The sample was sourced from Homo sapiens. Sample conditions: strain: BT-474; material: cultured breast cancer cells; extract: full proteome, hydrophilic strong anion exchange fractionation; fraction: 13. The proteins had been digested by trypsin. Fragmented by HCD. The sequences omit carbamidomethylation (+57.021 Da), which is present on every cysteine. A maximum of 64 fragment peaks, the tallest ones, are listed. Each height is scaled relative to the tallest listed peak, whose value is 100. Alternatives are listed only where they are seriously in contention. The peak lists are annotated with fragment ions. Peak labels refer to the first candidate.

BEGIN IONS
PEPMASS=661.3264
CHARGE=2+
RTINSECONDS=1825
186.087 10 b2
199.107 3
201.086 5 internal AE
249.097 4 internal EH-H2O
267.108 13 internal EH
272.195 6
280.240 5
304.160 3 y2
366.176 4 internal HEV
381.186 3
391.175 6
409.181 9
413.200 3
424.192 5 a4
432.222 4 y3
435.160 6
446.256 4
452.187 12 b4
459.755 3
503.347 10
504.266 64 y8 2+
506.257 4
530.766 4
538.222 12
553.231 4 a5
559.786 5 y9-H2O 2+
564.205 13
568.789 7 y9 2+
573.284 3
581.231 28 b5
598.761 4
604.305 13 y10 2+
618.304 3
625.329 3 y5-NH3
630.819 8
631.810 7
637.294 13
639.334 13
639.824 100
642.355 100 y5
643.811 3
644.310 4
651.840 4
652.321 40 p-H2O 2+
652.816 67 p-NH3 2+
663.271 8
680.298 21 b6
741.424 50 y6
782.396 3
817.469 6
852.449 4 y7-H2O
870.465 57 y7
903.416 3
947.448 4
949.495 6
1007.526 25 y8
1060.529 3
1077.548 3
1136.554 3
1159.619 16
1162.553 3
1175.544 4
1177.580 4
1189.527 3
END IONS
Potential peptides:
* [Carbamyl]-AAEHEVPLQER [0.99]
Molecular formula: C55H88N18O20 | Precursor error: -3.0 ppm | Matched intensity: 63% | Protein match: RAB11-binding protein RELCH (RELCH, Q9P260) | Protein positions: 228-238 | Organism: Homo sapiens | Order taken from the database: P7-L8, E10-R11